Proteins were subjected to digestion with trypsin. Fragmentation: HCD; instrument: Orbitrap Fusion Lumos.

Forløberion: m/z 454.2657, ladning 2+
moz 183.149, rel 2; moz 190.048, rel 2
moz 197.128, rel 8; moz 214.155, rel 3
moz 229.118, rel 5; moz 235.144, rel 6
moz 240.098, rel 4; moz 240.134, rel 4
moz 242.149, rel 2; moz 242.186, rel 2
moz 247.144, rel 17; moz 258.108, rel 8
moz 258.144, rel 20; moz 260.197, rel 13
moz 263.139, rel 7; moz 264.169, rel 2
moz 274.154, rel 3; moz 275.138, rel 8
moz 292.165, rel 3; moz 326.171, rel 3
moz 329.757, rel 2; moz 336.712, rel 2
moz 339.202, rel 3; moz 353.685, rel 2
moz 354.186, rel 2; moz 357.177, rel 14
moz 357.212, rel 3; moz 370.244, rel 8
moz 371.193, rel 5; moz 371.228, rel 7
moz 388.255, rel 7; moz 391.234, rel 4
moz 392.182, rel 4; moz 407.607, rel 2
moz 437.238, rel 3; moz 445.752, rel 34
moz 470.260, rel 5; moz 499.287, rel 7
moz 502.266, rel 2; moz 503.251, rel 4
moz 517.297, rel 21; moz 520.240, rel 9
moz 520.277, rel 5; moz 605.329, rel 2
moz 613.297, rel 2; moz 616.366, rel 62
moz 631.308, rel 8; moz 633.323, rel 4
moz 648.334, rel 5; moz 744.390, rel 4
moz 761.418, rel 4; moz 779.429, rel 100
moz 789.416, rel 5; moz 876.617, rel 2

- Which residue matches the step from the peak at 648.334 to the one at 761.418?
  The two peaks differ by 113.084; this matches leucine or isoleucine (L/I), residue mass 113.084.

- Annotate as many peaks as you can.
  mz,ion
214.155,internal-QL-CO
229.118,internal-VE
235.144,internal-YV-CO
240.098,internal-EQ-H2O
242.149,internal-QL
242.186,y2-H2O
258.108,internal-EQ
260.197,y2
263.139,internal-YV
264.169,a2
274.154,b2-H2O
275.138,b2-NH3
292.165,b2
357.177,internal-VEQ
370.244,y3-H2O
371.193,internal-EQL
371.228,y3-NH3
388.255,y3
391.234,b3
392.182,internal-YVE
445.752,parent-NH3²⁺
470.260,internal-VEQL
499.287,y4-H2O
502.266,b4-H2O
503.251,b4-NH3
517.297,y4
520.240,internal-YVEQ
520.277,b4
616.366,y5
631.308,b5-NH3
648.334,b5
744.390,b6-NH3
761.418,b6
779.429,y6

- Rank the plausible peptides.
  KYVEQLK - 0.99

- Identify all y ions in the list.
  y2, y3, y4, y5 and y6.

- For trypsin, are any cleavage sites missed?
  1, namely after K1.